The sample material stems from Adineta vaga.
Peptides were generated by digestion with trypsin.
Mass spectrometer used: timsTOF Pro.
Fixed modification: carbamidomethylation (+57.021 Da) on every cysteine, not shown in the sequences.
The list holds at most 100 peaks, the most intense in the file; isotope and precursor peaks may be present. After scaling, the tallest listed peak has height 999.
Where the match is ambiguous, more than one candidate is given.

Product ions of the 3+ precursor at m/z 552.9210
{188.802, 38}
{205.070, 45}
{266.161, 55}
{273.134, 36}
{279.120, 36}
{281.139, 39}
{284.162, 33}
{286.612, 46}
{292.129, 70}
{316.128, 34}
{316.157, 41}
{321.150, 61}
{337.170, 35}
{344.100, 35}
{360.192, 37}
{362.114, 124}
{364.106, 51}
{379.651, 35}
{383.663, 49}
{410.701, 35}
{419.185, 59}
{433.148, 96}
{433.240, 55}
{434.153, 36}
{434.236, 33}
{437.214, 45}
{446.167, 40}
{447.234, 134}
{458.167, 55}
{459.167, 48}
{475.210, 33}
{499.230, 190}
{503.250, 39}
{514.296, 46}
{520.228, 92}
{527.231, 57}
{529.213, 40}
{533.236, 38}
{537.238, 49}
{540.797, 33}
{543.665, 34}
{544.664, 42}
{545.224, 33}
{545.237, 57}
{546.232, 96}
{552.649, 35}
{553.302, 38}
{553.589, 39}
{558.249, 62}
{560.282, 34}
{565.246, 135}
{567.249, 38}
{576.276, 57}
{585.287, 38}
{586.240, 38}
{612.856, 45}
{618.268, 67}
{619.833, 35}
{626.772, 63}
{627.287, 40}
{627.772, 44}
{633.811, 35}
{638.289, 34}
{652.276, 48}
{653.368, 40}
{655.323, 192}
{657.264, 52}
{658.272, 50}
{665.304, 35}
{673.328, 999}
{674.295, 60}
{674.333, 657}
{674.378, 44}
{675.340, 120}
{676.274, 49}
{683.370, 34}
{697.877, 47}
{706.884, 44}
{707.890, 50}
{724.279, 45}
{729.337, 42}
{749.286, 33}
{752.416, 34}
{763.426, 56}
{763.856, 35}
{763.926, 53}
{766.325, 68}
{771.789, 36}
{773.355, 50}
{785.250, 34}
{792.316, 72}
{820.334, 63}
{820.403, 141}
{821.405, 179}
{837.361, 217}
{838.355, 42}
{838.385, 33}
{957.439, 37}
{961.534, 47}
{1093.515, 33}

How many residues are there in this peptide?
13 amino acid residues.

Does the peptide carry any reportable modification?
Negative.

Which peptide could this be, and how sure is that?
YQLCSNAFPEYHK (0.99)

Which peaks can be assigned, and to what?
266.161	y2-H2O
292.129	b2
337.170	y5²⁺
344.100	int(CSN-H2O)
362.114	int(CSN)
410.701	y6²⁺
433.148	int(CSNA)
434.153	int(CSNA) 13C
437.214	y7-H2O²⁺
447.234	y3
503.250	y8²⁺
537.238	int(FPEY)
565.246	b4
576.276	y4
618.268	y10-NH3²⁺
626.772	y10²⁺
652.276	b5
655.323	y5-H2O
673.328	y5
674.333	y5 13C
675.340	y5 13C2
749.286	b6-NH3
766.325	b6
820.334	b7-NH3
820.403	y6
837.361	b7

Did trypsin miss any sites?
No site was missed.

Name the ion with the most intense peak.
Ion y5 is the peak at m/z 673.328: the last 5 residues (PEYHK), charge 1+.